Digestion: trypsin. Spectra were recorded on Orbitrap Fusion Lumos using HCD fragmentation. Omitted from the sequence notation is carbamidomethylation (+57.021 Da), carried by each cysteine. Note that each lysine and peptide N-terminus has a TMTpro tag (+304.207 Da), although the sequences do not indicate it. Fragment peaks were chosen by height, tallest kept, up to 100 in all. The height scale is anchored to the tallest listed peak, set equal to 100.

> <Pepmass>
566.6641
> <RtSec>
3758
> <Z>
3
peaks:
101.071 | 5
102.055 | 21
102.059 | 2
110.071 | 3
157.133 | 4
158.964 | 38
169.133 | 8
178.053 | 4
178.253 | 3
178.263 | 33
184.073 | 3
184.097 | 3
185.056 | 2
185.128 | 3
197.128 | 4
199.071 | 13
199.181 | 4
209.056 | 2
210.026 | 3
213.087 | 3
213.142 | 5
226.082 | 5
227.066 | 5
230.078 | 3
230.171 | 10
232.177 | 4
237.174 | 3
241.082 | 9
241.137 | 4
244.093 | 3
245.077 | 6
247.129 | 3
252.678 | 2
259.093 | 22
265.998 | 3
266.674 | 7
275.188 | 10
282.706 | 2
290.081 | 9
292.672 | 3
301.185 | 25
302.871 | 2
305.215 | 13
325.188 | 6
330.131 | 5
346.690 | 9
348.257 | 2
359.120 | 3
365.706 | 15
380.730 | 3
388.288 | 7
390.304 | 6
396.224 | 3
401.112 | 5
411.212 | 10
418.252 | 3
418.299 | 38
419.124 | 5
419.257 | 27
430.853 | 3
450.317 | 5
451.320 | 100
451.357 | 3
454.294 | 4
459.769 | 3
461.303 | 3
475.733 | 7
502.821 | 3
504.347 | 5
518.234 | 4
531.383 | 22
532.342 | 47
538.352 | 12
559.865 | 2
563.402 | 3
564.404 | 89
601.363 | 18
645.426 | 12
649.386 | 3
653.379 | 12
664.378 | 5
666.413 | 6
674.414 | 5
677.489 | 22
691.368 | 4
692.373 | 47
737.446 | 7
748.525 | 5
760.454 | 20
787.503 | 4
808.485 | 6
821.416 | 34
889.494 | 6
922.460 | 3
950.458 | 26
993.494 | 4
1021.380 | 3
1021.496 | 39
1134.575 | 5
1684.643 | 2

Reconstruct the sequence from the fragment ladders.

The uncharged mass of the precursor at m/z 566.6641 (3+) is 1696.970 Da.

Beginning at water plus a proton (19.018), read the y ions from the C-terminus:
y1 451.320: +432.302 = K(+304.21)
y2 564.404: +113.084 = L/I
y3 677.489: +113.085 = L/I
y4 748.525: +71.036 = A
Whole peptide (MH+) minus the last y ion: 949.45 = a stretch that the mass alone does not identify

b series from the N-terminal end, starting value H+ (1.007):
b1 419.257: +418.250 = N with the terminal +304.21
b2 532.342: +113.085 = L/I
b3 692.373: +160.031 = C(+57.02)
b4 821.416: +129.043 = E
b5 950.458: +129.042 = E
b6 1021.496: +71.038 = A
b7 1134.575: +113.079 = L/I
From the final b ion to the whole peptide (MH+ minus water): 545.39 = a gap, perhaps K(+304.21) + L/I

So the match is NLCEEALLK, and its mass works out to 1696.968 Da. Note that the steps do not separate L from I.

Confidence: 99%
Fragment ions: 451.32 is y1, 564.40 is y2, 532.34 is b2, 692.37 is b3, 1021.50 is b6, 821.42 is b4, 419.26 is b1, 950.46 is b5, 677.49 is y3, 259.09 is int. EE, 102.06 is E immonium, 305.22 is cleaved tag, 290.08 is int. CE, 241.08 is int. EE-H2O, 419.12 is int. CEE, 330.13 is int. EEA, 748.53 is y4, 1134.58 is b7, 401.11 is int. CEE-H2O, 664.38 is a3, 504.35 is a2, 157.13 is int. AL-CO, 993.49 is a6, 922.46 is a5, 185.13 is int. AL, 282.71 is y2++